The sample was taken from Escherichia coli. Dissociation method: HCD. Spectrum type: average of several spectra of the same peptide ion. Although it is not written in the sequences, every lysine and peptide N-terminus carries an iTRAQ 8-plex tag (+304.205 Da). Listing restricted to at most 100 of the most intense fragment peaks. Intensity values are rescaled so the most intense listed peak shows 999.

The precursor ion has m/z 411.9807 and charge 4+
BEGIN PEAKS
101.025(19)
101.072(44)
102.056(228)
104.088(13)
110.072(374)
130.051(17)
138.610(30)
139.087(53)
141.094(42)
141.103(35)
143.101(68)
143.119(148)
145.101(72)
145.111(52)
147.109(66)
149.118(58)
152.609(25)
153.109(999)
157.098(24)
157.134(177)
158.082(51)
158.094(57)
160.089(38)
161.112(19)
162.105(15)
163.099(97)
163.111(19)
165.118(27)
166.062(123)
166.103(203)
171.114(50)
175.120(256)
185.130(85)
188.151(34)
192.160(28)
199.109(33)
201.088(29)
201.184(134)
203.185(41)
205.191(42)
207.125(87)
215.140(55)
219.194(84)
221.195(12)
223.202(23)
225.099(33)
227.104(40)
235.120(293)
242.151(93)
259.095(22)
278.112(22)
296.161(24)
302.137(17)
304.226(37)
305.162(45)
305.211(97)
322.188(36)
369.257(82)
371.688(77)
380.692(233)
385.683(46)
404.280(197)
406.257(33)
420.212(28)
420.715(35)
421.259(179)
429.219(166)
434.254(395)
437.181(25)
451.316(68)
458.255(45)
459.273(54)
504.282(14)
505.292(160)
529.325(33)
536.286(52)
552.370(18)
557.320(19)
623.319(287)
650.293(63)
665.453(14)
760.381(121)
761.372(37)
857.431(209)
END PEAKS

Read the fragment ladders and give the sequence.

Given a precursor m/z of 411.9807 and a charge of 4+, the neutral mass equals 1643.894 Da.

Series: y; read from: C-terminus; start: water plus a proton (19.018):
y1 175.120: +156.102 = R
y2 322.188: +147.068 = F
y3 421.259: +99.071 = V
y4 536.286: +115.027 = D
y5 623.319: +87.033 = S
y6 760.381: +137.062 = H
y7 857.431: +97.050 = P
What remains between the final y ion and the whole peptide (MH+)? 787.47 = residues not identified by this step

For the b series, read from the N-terminus and start from a proton (1.007):
b1 434.254: +433.247 = E with the terminal +304.21
b2 505.292: +71.038 = A

b 505.292 plus y 857.431 differs from the neutral mass plus two protons by 283.19 = residues not identified by this step

So far the sequence reads EA<gap 283.19>PHSDVFR, with masses in place of the unread parts.

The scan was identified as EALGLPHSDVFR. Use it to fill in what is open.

LGL weighs 283.190, for the gap of 283.19.
The whole peptide comes to 1643.894 Da, against 1643.894 measured.

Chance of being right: 0.99
Peak labels:
immonium E 102.06
immonium H 110.07
y1-NH3+ 158.09
y1+ 175.12
internal ALG 242.15
internal SDV 302.14
y2-NH3+ 305.16
intact tag 305.21
y2+ 322.19
y6-H2O++ 371.69
y6++ 380.69
y7-H2O++ 420.21
y3+ 421.26
y7++ 429.22
b1+ 434.25
internal PHSD 437.18
b2+ 505.29
y4+ 536.29
y5+ 623.32
y6+ 760.38
y6+ iso1 761.37
y7+ 857.43